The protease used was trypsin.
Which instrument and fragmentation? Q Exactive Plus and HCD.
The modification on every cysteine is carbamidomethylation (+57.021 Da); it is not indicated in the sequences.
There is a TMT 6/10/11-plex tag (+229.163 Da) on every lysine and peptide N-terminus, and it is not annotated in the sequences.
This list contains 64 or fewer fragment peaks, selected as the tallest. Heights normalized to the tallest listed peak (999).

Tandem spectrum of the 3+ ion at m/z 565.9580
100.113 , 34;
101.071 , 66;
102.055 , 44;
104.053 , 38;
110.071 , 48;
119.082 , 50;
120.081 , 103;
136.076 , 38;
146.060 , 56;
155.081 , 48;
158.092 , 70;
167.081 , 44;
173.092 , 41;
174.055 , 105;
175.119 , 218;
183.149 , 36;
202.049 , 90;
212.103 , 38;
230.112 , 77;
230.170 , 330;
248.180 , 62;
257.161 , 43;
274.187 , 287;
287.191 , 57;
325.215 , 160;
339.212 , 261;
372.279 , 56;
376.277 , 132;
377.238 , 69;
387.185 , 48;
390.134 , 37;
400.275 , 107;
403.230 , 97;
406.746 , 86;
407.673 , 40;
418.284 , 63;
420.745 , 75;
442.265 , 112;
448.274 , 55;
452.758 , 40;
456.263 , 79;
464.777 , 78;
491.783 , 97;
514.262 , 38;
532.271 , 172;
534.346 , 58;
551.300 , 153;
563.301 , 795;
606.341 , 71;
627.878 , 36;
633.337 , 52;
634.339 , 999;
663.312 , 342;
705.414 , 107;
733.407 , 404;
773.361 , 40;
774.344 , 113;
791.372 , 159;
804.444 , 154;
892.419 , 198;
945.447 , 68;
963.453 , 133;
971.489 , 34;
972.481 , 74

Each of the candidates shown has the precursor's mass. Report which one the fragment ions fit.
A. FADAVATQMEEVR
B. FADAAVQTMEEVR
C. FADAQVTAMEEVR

FADAVATQMEEVR (A). Matched b and y ions stand at 14 for A, 11 for B and 9 for C.

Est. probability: 0.99
Matched peaks: 101.071 immonium Q, 102.055 immonium E, 104.053 immonium M, 120.081 immonium F, 155.081 int(AT-H2O), 158.092 y1-NH3, 173.092 int(AT), 175.119 y1, 212.103 int(TQ-H2O), 230.112 int(TQ), 230.170 cleaved tag, 257.161 y2-NH3, 274.187 y2, 377.238 b1, 387.185 y6-H2O^2, 390.134 int(MEE), 403.230 y3, 448.274 b2, 514.262 y4-H2O, 532.271 y4, 563.301 b3, 606.341 a4, 634.339 b4, 663.312 y5, 705.414 a5, 733.407 b5, 773.361 y6-H2O, 774.344 y6-NH3, 791.372 y6, 804.444 b6, 892.419 y7, 945.447 y8-H2O, 963.453 y8